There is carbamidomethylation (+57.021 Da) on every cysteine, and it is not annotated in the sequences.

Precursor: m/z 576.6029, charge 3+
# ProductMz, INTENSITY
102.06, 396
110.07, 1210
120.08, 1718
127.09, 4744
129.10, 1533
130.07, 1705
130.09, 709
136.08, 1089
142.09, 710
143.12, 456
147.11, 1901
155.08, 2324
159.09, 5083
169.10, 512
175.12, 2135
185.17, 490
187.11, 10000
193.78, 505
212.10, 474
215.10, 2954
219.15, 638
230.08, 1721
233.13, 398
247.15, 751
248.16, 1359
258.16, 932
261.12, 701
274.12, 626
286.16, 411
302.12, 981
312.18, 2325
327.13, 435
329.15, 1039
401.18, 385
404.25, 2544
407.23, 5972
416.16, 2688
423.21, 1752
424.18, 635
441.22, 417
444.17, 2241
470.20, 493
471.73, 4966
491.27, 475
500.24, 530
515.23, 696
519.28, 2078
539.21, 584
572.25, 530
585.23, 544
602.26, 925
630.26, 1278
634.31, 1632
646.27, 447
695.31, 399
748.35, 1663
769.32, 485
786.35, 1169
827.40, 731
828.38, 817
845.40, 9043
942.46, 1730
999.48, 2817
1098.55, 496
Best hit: DVNDWVGPPNDN(deam)GVTK
Confidence: confident
Mods: deamidation on N12
Chemical formula: C74H110N20O28
Calculated monoisotopic mass: 1726.7798 Da
Bonds covered: 13 of 15
Precursor neutral mass: 1726.787 Da
Interpreted peaks: [(127.09, "internal GP-CO"), (129.10, "y1-H2O"), (130.09, "y1-NH3"), (147.11, "y1"), (155.08, "internal GP"), (159.09, "W immonium"), (187.11, "a2"), (212.10, "internal PN"), (215.10, "b2"), (230.08, "internal ND"), (248.16, "y2"), (258.16, "internal WV-CO"), (274.12, "internal DW-CO"), (286.16, "internal WV"), (302.12, "internal DW"), (327.13, "internal PND"), (329.15, "b3"), (401.18, "internal DWV"), (404.25, "y4"), (416.16, "internal NDW"), (423.21, "y8^2+"), (424.18, "internal PPND"), (444.17, "b4"), (471.73, "y9^2+"), (500.24, "y10^2+"), (515.23, "internal VNDW"), (519.28, "y5"), (539.21, "internal PPNDN(deam)"), (602.26, "a5"), (630.26, "b5"), (634.31, "y6"), (748.35, "y7"), (769.32, "b7-NH3"), (786.35, "b7"), (827.40, "y8-H2O"), (828.38, "y8-NH3"), (845.40, "y8"), (942.46, "y9"), (999.48, "y10"), (1098.55, "y11")]

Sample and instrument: The sample derives from Homo sapiens. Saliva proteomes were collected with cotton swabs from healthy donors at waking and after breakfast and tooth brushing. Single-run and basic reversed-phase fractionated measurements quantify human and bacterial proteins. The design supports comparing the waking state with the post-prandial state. Cleaved with trypsin. Tandem mass spectra were obtained by HCD.